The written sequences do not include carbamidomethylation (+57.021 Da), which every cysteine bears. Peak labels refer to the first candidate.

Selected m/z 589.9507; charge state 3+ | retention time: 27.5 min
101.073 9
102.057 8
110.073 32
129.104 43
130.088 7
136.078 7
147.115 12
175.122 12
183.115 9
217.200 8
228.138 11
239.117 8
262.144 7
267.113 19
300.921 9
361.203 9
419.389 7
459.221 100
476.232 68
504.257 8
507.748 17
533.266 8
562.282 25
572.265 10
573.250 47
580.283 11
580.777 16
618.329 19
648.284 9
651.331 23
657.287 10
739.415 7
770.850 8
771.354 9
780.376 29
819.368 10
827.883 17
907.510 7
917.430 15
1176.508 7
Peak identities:
147.115	y1 +K
533.266	y4 +EEQ
1176.508	y11
657.287	y12^2 +H
770.850	y14^2 +NI
827.883	y15^2 +N
228.138	b2 +LN
129.104	y1-H2O
130.088	y1-NH3
648.284	y12-H2O^2
819.368	y15-NH3^2
507.748	b10-NH3^2
101.073	immonium Q
102.057	immonium E
110.073	immonium H
771.354	y14^2 isotope
Best hit: LNNIHTSGHGGM[Oxidation]EEQK
Reliability: high
Chemical formula: C71H114N24O27S
Calculated monoisotopic mass: 1766.8006 Da
Bonds covered: 6 of 15
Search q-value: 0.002
Measured neutral mass: 1766.830 Da
Order not fixed by the main ion series: N3-I4, T6-M12, E13-Q15

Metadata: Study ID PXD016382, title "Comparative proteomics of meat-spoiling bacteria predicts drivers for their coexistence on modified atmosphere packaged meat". Recorded for this sample: material: bacterial cells; medium: meat simulation medium; time: exponential growth phase. Proteolysis was carried out with trypsin. Instrument: Q Exactive HF-X, HCD.